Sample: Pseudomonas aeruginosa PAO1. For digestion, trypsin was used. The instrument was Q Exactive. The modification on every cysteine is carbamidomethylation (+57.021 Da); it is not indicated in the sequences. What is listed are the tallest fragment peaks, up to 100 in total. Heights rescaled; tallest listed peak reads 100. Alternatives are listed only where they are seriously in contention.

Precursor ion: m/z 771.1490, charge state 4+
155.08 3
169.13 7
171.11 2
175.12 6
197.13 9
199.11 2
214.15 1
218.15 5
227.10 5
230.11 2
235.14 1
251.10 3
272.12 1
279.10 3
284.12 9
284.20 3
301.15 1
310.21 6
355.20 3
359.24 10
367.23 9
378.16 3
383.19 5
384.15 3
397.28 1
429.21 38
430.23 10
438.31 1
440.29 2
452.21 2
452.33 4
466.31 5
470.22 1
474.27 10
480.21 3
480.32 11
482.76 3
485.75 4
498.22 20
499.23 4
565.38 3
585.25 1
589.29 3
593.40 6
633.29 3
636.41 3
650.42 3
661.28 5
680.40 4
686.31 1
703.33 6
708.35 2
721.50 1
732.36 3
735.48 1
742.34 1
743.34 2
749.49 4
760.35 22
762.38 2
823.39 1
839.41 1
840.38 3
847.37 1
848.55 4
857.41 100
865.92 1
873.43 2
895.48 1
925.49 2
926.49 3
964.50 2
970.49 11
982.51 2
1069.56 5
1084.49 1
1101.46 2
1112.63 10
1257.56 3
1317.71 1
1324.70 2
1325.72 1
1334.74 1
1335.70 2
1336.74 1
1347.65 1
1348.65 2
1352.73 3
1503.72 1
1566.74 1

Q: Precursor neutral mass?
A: 3080.567 Da; that is (m/z − 1.00728) times 4.

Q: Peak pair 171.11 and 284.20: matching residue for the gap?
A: The interval measures 113.09 and matches leucine or isoleucine (L/I), residue mass 113.08.

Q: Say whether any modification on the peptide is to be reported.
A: No, none to report.

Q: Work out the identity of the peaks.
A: int(PG) = 155.08, int(PV-CO) = 169.13, b2 = 171.11, y1 = 175.12, int(PV) = 197.13, int(PE-CO) = 199.11, int(PE) = 227.10, int(DY-CO) = 251.10, int(SSP) = 272.12, int(DY) = 279.10, int(PEG) = 284.12, b3 = 284.20, int(IPV) = 310.21, y3 = 359.24, int(GIPV) = 367.23, int(VDY) = 378.16, int(PEGV) = 383.19, int(PGND) = 384.15, y8^2+ = 429.21, a5 = 452.33, y4 = 474.27, b5 = 480.32, y9^2+ = 485.75, int(PEGVD) = 498.22, y5 = 589.29, b6 = 593.40, b7 = 650.42, int(PEGVDY) = 661.28, y6-NH3 = 686.31, y6 = 703.33, y7-H2O = 742.34, y7-NH3 = 743.34, b8 = 749.49, y7 = 760.35, y8-H2O = 839.41, y8-NH3 = 840.38, y8 = 857.41, y9 = 970.49, y10 = 1069.56, b14-H2O = 1334.74, b14-NH3 = 1335.70, y12 = 1347.65, b14 = 1352.73

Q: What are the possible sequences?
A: LGIPVIGVVDTNSSPEGVDYVIPGNDDAIR (secure, 99%)

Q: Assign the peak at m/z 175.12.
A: You are looking at y1 at m/z 175.12, which corresponds to the last residue (R), charge 1+.

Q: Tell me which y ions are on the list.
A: y1, y3, y4, y5, y6, y7, y8, y9, y10 and y12.